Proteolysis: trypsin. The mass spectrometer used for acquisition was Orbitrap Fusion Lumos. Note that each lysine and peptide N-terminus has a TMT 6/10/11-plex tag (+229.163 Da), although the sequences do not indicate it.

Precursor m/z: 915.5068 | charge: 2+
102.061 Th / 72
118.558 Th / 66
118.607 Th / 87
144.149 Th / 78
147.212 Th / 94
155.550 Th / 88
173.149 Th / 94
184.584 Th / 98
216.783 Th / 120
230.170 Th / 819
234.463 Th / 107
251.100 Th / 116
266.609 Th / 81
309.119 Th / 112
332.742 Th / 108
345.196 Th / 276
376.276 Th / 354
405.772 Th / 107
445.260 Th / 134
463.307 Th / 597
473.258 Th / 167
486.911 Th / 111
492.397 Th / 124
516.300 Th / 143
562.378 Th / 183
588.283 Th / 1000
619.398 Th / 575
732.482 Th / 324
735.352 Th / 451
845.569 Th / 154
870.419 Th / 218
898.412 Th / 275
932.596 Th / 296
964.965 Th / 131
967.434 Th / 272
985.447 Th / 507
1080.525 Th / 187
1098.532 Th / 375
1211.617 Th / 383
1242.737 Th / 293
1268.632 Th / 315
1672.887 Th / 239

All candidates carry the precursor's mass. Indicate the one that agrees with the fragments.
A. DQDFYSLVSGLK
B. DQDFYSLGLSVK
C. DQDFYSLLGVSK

C - DQDFYSLLGVSK. The matched b and y ions number 12 for A, 14 for B and 17 for C.

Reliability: 99%
Assigned peaks:
  230.170 cleaved tag
  251.100 int. YS
  345.196 b1
  376.276 y1
  445.260 a2
  463.307 y2
  473.258 b2
  562.378 y3
  588.283 b3
  619.398 y4
  732.482 y5
  735.352 b4
  845.569 y6
  870.419 a5
  898.412 b5
  932.596 y7
  967.434 b6-H2O
  985.447 b6
  1080.525 b7-H2O
  1098.532 b7
  1211.617 b8
  1242.737 y9
  1268.632 b9